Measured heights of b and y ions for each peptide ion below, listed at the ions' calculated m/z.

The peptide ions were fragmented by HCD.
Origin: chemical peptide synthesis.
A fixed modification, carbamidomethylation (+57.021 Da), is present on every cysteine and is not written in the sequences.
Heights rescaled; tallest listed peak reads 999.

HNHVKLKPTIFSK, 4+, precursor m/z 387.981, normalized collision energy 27
147.11; 446 [y(1)]
191.11; 45 [y(3)^2+]
195.09; 234 [b(3)^2+]
234.14; 695 [y(2)]
244.62; 144 [b(4)^2+]
247.65; 29 [y(4)^2+]
252.11; 546 [b(2)]
286.51; 108 [b(7)^3+]
308.67; 136 [b(5)^2+]
318.86; 169 [b(8)^3+]
346.70; 379 [y(6)^2+]
352.54; 223 [b(9)^3+]
365.21; 146 [b(6)^2+]
381.21; 999 [y(3)]
387.58; 145 [y(10)^3+]
389.17; 774 [b(3)]
390.24; 162 [b(10)^3+]
410.75; 47 [y(7)^2+]
429.26; 333 [b(7)^2+]
433.27; 92 [y(11)^3+]
439.26; 77 [b(11)^3+]
468.27; 162 [b(12)^3+]
477.79; 74 [b(8)^2+]
488.24; 249 [b(4)]
494.30; 479 [y(4)]
528.31; 195 [b(9)^2+]
531.34; 379 [y(9)^2+]
580.87; 60 [y(10)^2+]
584.85; 248 [b(10)^2+]
595.34; 291 [y(5)]
616.33; 55 [b(5)]
658.39; 75 [b(11)^2+]
692.40; 431 [y(6)]
729.42; 106 [b(6)]
820.49; 81 [y(7)]
857.51; 41 [b(7)]
933.58; 87 [y(8)]

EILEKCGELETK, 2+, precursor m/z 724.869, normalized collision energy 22
147.11; 119 [y(1)]
243.13; 440 [b(2)]
248.16; 641 [y(2)]
356.22; 133 [b(3)]
377.20; 114 [y(3)]
482.74; 95 [y(8)^2+]
485.26; 195 [b(4)]
490.29; 225 [y(4)]
547.26; 142 [y(9)^2+]
601.29; 30 [b(10)^2+]
603.81; 999 [y(10)^2+]
613.36; 82 [b(5)]
619.33; 20 [y(5)]
651.82; 46 [b(11)^2+]
660.35; 309 [y(11)^2+]
676.35; 191 [y(6)]
773.39; 94 [b(6)]
830.41; 30 [b(7)]
836.38; 507 [y(7)]
959.45; 151 [b(8)]
964.48; 344 [y(8)]
1072.53; 52 [b(9)]
1093.52; 279 [y(9)]
1201.58; 312 [b(10)]
1206.60; 226 [y(10)]
1302.62; 78 [b(11)]

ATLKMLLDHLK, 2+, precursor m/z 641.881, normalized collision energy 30
147.11; 182 [y(1)]
173.09; 136 [b(2)]
260.20; 191 [y(2)]
286.18; 32 [b(3)]
397.26; 395 [y(3)]
414.27; 70 [b(4)]
499.30; 363 [y(8)^2+]
512.28; 693 [y(4)]
512.29; 693 [b(9)^2+]
545.31; 183 [b(5)]
555.84; 278 [y(9)^2+]
568.83; 210 [b(10)^2+]
606.36; 176 [y(10)^2+]
625.37; 259 [y(5)]
658.40; 129 [b(6)]
738.45; 414 [y(6)]
869.49; 999 [y(7)]
886.51; 315 [b(8)]
997.59; 397 [y(8)]
1023.57; 169 [b(9)]
1110.67; 135 [y(9)]
1136.65; 68 [b(10)]

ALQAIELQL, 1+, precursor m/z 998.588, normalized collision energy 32
185.13; 208 [b(2)]
260.16; 75 [y(2)]
313.19; 939 [b(3)]
373.24; 36 [y(3)]
384.22; 999 [b(4)]
497.31; 216 [b(5)]
626.35; 283 [b(6)]
739.43; 55 [b(7)]
867.49; 8 [b(8)]

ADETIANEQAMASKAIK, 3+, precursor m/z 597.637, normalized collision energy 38
147.11; 460 [y(1)]
187.07; 999 [b(2)]
260.20; 152 [y(2)]
309.20; 30 [y(6)^2+]
316.11; 183 [b(3)]
331.23; 243 [y(3)]
417.16; 166 [b(4)]
459.33; 173 [y(4)]
474.27; 18 [y(9)^2+]
530.25; 54 [b(5)]
538.79; 28 [y(10)^2+]
546.36; 367 [y(5)]
595.81; 90 [y(11)^2+]
617.40; 550 [y(6)]
631.33; 196 [y(12)^2+]
687.87; 30 [y(13)^2+]
748.44; 520 [y(7)]
819.48; 728 [y(8)]
947.53; 302 [y(9)]
1076.58; 193 [y(10)]
1190.62; 142 [y(11)]
1261.66; 160 [y(12)]

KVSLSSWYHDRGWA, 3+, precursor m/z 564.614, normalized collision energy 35
228.17; 105 [b(2)]
276.13; 18 [y(2)]
315.20; 23 [b(3)]
333.16; 14 [y(3)]
371.17; 353 [y(6)^2+]
428.29; 18 [b(4)]
452.71; 159 [y(7)^2+]
489.26; 309 [y(4)]
545.75; 113 [y(8)^2+]
589.26; 163 [y(9)^2+]
602.35; 67 [b(6)]
604.28; 500 [y(5)]
632.78; 321 [y(10)^2+]
680.34; 16 [b(11)^2+]
689.32; 106 [y(11)^2+]
708.85; 13 [b(12)^2+]
732.84; 413 [y(12)^2+]
741.34; 999 [y(6)]
782.37; 116 [y(13)^2+]
788.43; 59 [b(7)]
904.41; 673 [y(7)]
951.49; 18 [b(8)]
1090.49; 193 [y(8)]
1177.52; 174 [y(9)]
1264.55; 215 [y(10)]
1377.63; 13 [y(11)]

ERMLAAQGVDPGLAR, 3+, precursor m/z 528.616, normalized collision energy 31
175.12; 123 [y(1)]
246.16; 54 [y(2)]
257.16; 236 [y(5)^2+]
301.16; 22 [b(5)^2+]
314.67; 53 [y(6)^2+]
336.68; 43 [b(6)^2+]
359.24; 51 [y(3)]
400.71; 27 [b(7)^2+]
416.26; 118 [y(4)]
417.19; 13 [b(3)]
429.22; 91 [b(8)^2+]
456.75; 10 [y(9)^2+]
513.31; 999 [y(5)]
530.28; 73 [b(4)]
601.31; 351 [b(5)]
628.34; 281 [y(6)]
672.35; 342 [b(6)]
727.41; 47 [y(7)]
784.43; 205 [y(8)]
800.41; 111 [b(7)]
857.43; 240 [b(8)]
912.49; 13 [y(9)]
956.50; 26 [b(9)]
1071.53; 42 [b(10)]

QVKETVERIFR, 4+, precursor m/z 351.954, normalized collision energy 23
175.12; 23 [y(1)]
273.83; 42 [y(6)^3+]
296.19; 80 [y(4)^2+]
307.52; 24 [y(7)^3+]
322.19; 31 [y(2)]
343.20; 346 [b(6)^2+]
360.71; 999 [y(5)^2+]
393.23; 133 [y(9)^3+]
410.25; 549 [y(6)^2+]
426.25; 75 [y(10)^3+]
435.27; 16 [y(3)]
460.77; 325 [y(7)^2+]
525.29; 170 [y(8)^2+]
589.34; 52 [y(9)^2+]

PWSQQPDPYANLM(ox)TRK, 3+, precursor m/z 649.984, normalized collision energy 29
147.11; 130 [y(1)]
284.14; 574 [b(2)]
303.21; 39 [y(2)]
332.69; 31 [y(5)^2+]
371.17; 162 [b(3)]
389.72; 77 [y(6)^2+]
404.26; 78 [y(3)]
425.23; 94 [y(7)^2+]
499.23; 197 [b(4)]
506.77; 35 [y(8)^2+]
551.30; 164 [y(4)]
555.29; 999 [y(9)^2+]
612.81; 62 [y(10)^2+]
627.29; 639 [b(5)]
661.33; 535 [y(11)^2+]
664.38; 128 [y(5)]
724.34; 39 [b(6)]
725.36; 72 [y(12)^2+]
778.42; 311 [y(6)]
789.39; 56 [y(13)^2+]
832.91; 391 [y(14)^2+]
839.37; 528 [b(7)]
849.46; 437 [y(7)]
901.42; 23 [b(15)^2+]
925.95; 152 [y(15)^2+]
936.42; 28 [b(8)]
1012.52; 104 [y(8)]
1099.48; 48 [b(9)]
1109.58; 387 [y(9)]
1224.60; 38 [y(10)]
1321.66; 208 [y(11)]

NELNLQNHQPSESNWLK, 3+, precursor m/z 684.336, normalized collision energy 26
147.11; 46 [y(1)]
244.09; 399 [b(2)]
357.18; 142 [b(3)]
647.35; 39 [y(5)]
670.32; 130 [y(11)^2+]
734.35; 139 [y(12)^2+]
790.89; 296 [y(13)^2+]
847.92; 728 [y(14)^2+]
904.46; 999 [y(15)^2+]
960.48; 338 [y(8)]
963.46; 55 [b(8)]

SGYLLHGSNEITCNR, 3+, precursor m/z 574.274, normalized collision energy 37
145.06; 97 [b(2)]
175.12; 151 [y(1)]
225.10; 18 [y(3)^2+]
275.62; 32 [y(4)^2+]
289.16; 96 [y(2)]
308.12; 154 [b(3)]
421.21; 36 [b(4)]
449.19; 238 [y(3)]
534.29; 18 [b(5)]
550.24; 999 [y(4)]
594.26; 142 [y(10)^2+]
650.81; 20 [y(11)^2+]
663.32; 250 [y(5)]
671.35; 66 [b(6)]
707.35; 26 [y(12)^2+]
728.37; 32 [b(7)]
792.37; 61 [y(6)]
815.40; 40 [b(8)]
906.41; 35 [y(7)]
929.45; 71 [b(9)]
993.44; 47 [y(8)]
1050.46; 214 [y(9)]
1058.49; 135 [b(10)]
1187.52; 43 [y(10)]
1300.61; 14 [y(11)]

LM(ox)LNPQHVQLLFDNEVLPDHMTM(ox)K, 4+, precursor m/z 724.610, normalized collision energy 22
147.11; 44 [y(1)]
261.13; 687 [b(2)]
332.15; 32 [y(5)^2+]
374.21; 227 [b(3)]
425.72; 81 [b(7)^2+]
438.19; 393 [y(7)^2+]
475.25; 93 [b(8)^2+]
488.25; 153 [b(4)]
494.73; 131 [y(8)^2+]
539.28; 95 [b(9)^2+]
544.27; 67 [y(9)^2+]
595.82; 143 [b(10)^2+]
608.79; 18 [y(10)^2+]
649.65; 24 [y(16)^3+]
652.36; 140 [b(11)^2+]
665.81; 49 [y(11)^2+]
682.67; 19 [y(17)^3+]
713.37; 56 [b(6)]
723.32; 36 [y(12)^2+]
728.36; 59 [y(18)^3+]
778.32; 25 [y(6)]
783.41; 74 [b(13)^2+]
796.86; 130 [y(13)^2+]
803.40; 573 [y(20)^3+]
840.43; 81 [b(14)^2+]
841.41; 357 [y(21)^3+]
850.42; 31 [b(7)]
853.40; 126 [y(14)^2+]
875.38; 519 [y(7)]
879.11; 999 [y(22)^3+]
904.95; 332 [b(15)^2+]
909.94; 74 [y(15)^2+]
928.12; 88 [y(23)^3+]
954.49; 158 [b(16)^2+]
973.97; 67 [y(16)^2+]
988.46; 117 [y(8)]
1011.03; 28 [b(17)^2+]
1023.51; 47 [y(17)^2+]
1204.59; 23 [y(20)^2+]